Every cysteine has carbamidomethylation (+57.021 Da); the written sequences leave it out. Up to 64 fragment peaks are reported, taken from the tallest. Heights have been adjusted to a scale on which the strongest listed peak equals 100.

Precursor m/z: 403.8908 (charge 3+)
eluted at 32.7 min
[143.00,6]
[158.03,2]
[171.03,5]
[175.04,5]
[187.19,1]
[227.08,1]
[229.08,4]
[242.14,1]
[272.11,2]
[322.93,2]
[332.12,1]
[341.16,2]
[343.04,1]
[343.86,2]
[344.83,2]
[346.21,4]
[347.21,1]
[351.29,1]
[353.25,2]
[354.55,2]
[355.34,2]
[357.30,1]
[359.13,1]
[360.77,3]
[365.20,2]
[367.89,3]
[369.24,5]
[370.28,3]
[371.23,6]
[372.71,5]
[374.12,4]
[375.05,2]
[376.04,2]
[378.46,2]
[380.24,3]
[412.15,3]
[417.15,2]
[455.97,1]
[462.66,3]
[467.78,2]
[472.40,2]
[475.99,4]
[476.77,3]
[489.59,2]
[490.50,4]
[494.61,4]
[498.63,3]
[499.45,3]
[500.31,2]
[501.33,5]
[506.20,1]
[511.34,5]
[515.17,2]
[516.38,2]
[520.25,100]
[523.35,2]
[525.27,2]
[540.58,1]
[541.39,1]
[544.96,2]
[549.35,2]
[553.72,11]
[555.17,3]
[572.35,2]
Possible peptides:
  GLSEHNALLQK	0.98
Modified residues: none
Calculated mass: 1208.6513 Da
Error: -0.6 ppm
Cleavages seen: 3 of 10
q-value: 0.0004
Neutral mass: 1208.651 Da
Order taken from the database: G1-L2, S3-N6, L8-K11
Matched peaks:
[143.00,6] none
[158.03,2] none
[171.03,5] b2
[175.04,5] none
[187.19,1] none
[227.08,1] none
[229.08,4] none
[242.14,1] none
[272.11,2] none
[322.93,2] none
[332.12,1] none
[341.16,2] none
[343.04,1] none
[343.86,2] none
[344.83,2] none
[346.21,4] none
[347.21,1] none
[351.29,1] none
[353.25,2] none
[354.55,2] none
[355.34,2] none
[357.30,1] none
[359.13,1] none
[360.77,3] none
[365.20,2] none
[367.89,3] none
[369.24,5] none
[370.28,3] none
[371.23,6] none
[372.71,5] none
[374.12,4] none
[375.05,2] none
[376.04,2] none
[378.46,2] none
[380.24,3] none
[412.15,3] none
[417.15,2] none
[455.97,1] none
[462.66,3] none
[467.78,2] none
[472.40,2] none
[475.99,4] none
[476.77,3] none
[489.59,2] none
[490.50,4] none
[494.61,4] none
[498.63,3] none
[499.45,3] none
[500.31,2] none
[501.33,5] y4
[506.20,1] none
[511.34,5] none
[515.17,2] none
[516.38,2] none
[520.25,100] y9++
[523.35,2] none
[525.27,2] none
[540.58,1] none
[541.39,1] none
[544.96,2] none
[549.35,2] none
[553.72,11] none
[555.17,3] none
[572.35,2] y5

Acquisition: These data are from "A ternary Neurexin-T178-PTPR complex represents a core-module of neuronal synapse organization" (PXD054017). Species listed for the study: Mus musculus and Rattus norvegicus. Sample details: material: brain membrane fraction; treatment: affinity purification with anti-NRX1A; method: Orbitrap Elite, CID top10. Enzyme used for proteolysis: trypsin. Fragmentation was done with CID. MS2 resolution: low (0.5 m/z tolerance).